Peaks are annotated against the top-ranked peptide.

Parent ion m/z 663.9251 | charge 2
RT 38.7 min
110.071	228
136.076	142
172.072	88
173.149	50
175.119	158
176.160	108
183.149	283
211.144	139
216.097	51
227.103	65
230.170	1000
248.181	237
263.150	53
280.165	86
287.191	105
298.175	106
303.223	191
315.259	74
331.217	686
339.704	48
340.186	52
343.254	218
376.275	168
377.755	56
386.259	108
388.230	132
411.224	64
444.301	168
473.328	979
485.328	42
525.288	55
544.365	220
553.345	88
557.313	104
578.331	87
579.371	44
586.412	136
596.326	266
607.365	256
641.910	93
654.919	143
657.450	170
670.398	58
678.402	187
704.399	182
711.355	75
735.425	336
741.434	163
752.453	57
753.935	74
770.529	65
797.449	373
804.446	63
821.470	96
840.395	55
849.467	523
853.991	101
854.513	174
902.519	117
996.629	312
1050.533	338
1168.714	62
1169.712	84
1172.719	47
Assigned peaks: 376.275 (y1 +K(+229.16)), 473.328 (y2 +P), 586.412 (y3 +L), 657.450 (y4 +A), 770.529 (y5 +L), 996.629 (y7 +PE), 331.217 (b1 +(+229.16)-T), 557.313 (b3 +PE), 670.398 (b4 +L), 741.434 (b5 +A), 854.513 (b6 +L), 303.223 (a1), 654.919 (p-H2O^2), 340.186 (internal PEL), 411.224 (internal PELA), 230.170 (whole tag)
Possible sequences:
1. (+229.16)-TPELALPK(+229.16) (0.99)
Modified residues: a TMT 6/10/11-plex tag on the N-terminus and a TMT 6/10/11-plex tag on K8
Elemental formula: C56[13C]8H109N11[15N]2O16
Explained intensity: 40%
Source protein: Cytochrome C (DQK91_17345, A0A6P1ZCN3)
Organism: Oceanidesulfovibrio marinus
Looks chimeric with: (+229.16)-LTYAGNPLSVK(+229.16)PLEDAHGGVR, charge 4, m/z 663.88; its peaks: 175.119 (y1), 388.230 (y4), 444.301 (b2), 525.288 (y5), 596.326 (y6), 607.365 (b3), 678.402 (b4), 711.355 (y7), 735.425 (b5), 840.395 (y8), 849.467 (b6), 1050.533 (y10)

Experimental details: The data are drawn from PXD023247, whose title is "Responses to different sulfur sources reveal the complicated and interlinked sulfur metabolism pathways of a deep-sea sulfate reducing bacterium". This sample is of Oceanidesulfovibrio marinus origin. Recorded for this sample: run type: fraction series; strain: CS1; material: cells. Proteolytic enzyme: trypsin. Fragmentation by HCD; spectra measured on Q Exactive Plus.